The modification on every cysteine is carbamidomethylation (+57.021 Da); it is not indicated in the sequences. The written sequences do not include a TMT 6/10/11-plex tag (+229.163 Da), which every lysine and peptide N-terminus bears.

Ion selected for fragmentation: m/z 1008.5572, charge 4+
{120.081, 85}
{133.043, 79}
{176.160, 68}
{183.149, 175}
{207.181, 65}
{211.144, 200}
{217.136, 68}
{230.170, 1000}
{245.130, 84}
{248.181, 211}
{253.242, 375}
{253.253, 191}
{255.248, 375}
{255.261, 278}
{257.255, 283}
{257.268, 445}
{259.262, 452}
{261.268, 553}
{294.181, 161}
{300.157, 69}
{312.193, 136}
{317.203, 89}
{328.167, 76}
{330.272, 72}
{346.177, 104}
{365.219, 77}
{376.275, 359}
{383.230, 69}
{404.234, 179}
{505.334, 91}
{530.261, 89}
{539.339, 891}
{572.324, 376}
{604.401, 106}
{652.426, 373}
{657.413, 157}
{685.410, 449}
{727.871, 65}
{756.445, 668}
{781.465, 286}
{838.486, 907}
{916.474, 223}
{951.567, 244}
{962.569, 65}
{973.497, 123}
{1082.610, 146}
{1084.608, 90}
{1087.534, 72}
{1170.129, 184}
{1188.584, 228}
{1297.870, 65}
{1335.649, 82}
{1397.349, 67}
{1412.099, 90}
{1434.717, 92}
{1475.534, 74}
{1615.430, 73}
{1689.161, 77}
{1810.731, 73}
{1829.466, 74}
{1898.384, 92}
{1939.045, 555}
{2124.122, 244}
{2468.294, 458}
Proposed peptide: SSPALACGNTFVFKPSPFTPLTAVMLGEIYK
Certainty: 0.99
Other possibilities: -
Mods: only the fixed ones
Intensity explained: 66%
Measured neutral mass: 4030.200 Da
Residues whose order the peaks leave open: P3-A4, F13-K14, P15-T19, P20-V24
Annotation:
{120.081, 85} [imm(F)]
{133.043, 79} [imm(C(cam))]
{176.160, 68} [?]
{183.149, 175} [int(PL-CO)]
{207.181, 65} [?]
{211.144, 200} [int(PL)]
{217.136, 68} [?]
{230.170, 1000} [cleaved tag]
{245.130, 84} [int(PF)]
{248.181, 211} [?]
{253.242, 375} [?]
{253.253, 191} [?]
{255.248, 375} [?]
{255.261, 278} [?]
{257.255, 283} [?]
{257.268, 445} [?]
{259.262, 452} [?]
{261.268, 553} [?]
{294.181, 161} [int(TPL-H2O)]
{300.157, 69} [int(LGE)]
{312.193, 136} [int(TPL)]
{317.203, 89} [b1]
{328.167, 76} [int(PFT-H2O)]
{330.272, 72} [?]
{346.177, 104} [int(PFT)]
{365.219, 77} [?]
{376.275, 359} [y1]
{383.230, 69} [int(PLTA)]
{404.234, 179} [b2]
{505.334, 91} [int(FK)]
{530.261, 89} [int(PSPFT)]
{539.339, 891} [y2]
{572.324, 376} [b4]
{604.401, 106} [int(VFK)]
{652.426, 373} [y3]
{657.413, 157} [a5]
{685.410, 449} [b5]
{727.871, 65} [?]
{756.445, 668} [b6]
{781.465, 286} [y4]
{838.486, 907} [y5]
{916.474, 223} [b7]
{951.567, 244} [y6]
{962.569, 65} [?]
{973.497, 123} [b8]
{1082.610, 146} [y7]
{1084.608, 90} [?]
{1087.534, 72} [b9]
{1170.129, 184} [?]
{1188.584, 228} [b10]
{1297.870, 65} [?]
{1335.649, 82} [b11]
{1397.349, 67} [?]
{1412.099, 90} [?]
{1434.717, 92} [b12]
{1475.534, 74} [?]
{1615.430, 73} [?]
{1689.161, 77} [?]
{1810.731, 73} [?]
{1829.466, 74} [?]
{1898.384, 92} [?]
{1939.045, 555} [b14]
{2124.122, 244} [?]
{2468.294, 458} [b19]

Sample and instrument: The sample originates from Mytilus galloprovincialis. Protein cleavage by trypsin. Acquisition was done on LTQ Orbitrap Elite.